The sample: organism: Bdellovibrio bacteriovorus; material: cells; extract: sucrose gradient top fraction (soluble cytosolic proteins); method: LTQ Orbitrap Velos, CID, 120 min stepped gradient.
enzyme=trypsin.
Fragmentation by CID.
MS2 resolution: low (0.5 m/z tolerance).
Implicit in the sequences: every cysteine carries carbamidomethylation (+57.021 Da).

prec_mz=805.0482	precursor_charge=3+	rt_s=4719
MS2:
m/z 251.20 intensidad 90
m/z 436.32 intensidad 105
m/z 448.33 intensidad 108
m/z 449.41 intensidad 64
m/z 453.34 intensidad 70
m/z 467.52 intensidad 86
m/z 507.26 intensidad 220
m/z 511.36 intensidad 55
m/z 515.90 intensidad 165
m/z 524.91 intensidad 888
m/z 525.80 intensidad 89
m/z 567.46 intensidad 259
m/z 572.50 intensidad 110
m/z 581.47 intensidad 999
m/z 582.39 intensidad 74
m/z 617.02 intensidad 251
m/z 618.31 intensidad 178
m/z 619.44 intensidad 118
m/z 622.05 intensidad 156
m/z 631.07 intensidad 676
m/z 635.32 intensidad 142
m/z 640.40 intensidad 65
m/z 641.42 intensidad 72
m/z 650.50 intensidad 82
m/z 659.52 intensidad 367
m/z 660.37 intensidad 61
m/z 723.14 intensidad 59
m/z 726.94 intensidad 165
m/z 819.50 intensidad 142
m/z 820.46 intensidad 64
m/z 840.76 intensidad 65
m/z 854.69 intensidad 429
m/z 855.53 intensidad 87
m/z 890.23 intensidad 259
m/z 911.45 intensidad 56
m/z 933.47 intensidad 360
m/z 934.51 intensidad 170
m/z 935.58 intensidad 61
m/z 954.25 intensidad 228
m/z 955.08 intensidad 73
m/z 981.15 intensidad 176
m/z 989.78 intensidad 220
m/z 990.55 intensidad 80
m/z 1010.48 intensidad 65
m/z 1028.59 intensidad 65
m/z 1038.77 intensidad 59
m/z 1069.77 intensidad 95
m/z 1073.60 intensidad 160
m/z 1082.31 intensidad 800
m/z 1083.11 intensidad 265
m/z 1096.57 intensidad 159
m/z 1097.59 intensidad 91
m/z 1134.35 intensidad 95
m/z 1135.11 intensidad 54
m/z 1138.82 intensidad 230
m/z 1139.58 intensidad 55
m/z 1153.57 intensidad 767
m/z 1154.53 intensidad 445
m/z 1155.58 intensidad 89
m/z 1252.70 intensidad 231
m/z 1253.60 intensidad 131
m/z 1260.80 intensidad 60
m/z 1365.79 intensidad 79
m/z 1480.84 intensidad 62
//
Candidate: HLSDNTQHDLVGYNLAQACEK 99%
Modified residues: only the fixed ones; Chemical formula: C101H157N31O36S; Theoretical neutral mass: 2412.1128 Da; Precursor mass error: +4.1 ppm; Explained intensity: 75%; Cleavages seen: 15 of 20; Protein match: HEPN domain-containing protein (Bd0786, Q6MPQ9); Residues: 22-42; Organism: Bdellovibrio bacteriovorus; Measured neutral mass: 2412.123 Da
Explained peaks:
b2	251.20
y3	436.32
b4	453.34
y8++ or b8++	467.52
y4	507.26
b9++	524.91
b10-H2O++	572.50
b10++	581.47
b11-H2O++	622.05
b11++	631.07
y5	635.32
a6	640.40
b12-H2O++	650.50
b12++	659.52
y7	819.50
y7 M+1	820.46
b15++	854.69
b16++	890.23
y8 or b8	933.47
b17++	954.25
y17++	981.15
b18++	989.78
y18++	1038.77
b19++	1069.77
y19++	1082.31
y9	1096.57
y9 M+1	1097.59
b20++	1134.35
y20++	1138.82
y10	1153.57
y10 M+1	1154.53
y11	1252.70
y11 M+1	1253.60
b11	1260.80
y12	1365.79